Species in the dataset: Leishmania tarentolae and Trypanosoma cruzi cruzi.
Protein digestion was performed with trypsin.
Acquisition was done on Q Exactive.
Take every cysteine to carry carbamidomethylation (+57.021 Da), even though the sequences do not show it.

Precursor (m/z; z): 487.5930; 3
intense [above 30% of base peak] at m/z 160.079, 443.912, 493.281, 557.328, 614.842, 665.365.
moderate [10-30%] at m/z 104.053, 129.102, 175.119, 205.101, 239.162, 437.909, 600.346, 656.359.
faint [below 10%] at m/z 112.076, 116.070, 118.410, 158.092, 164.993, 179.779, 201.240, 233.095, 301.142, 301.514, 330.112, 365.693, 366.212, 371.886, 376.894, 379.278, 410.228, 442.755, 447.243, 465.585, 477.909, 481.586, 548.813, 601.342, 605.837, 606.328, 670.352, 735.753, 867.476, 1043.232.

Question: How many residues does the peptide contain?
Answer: 13 residues in total.

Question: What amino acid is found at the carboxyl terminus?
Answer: R = arginine.

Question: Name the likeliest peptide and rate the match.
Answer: MTDKTQRPSAGLR [almost certain]

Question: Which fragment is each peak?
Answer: 104.053 = immonium M; 158.092 = y_1-NH3; 175.119 = y_1; 205.101 = a_2; 233.095 = b_2; 330.112 = b_3-H2O; 371.886 = y_10(3+); 410.228 = y_11(3+); 442.755 = y_8(2+); 443.912 = y_12(3+); 481.586 = p-H2O(3+); 493.281 = y_9(2+); 548.813 = y_10-NH3(2+); 557.328 = y_10(2+); 600.346 = y_6; 605.837 = y_11-H2O(2+); 606.328 = y_11-NH3(2+); 614.842 = y_11(2+); 656.359 = y_12-H2O(2+); 665.365 = y_12(2+); 867.476 = y_8-NH3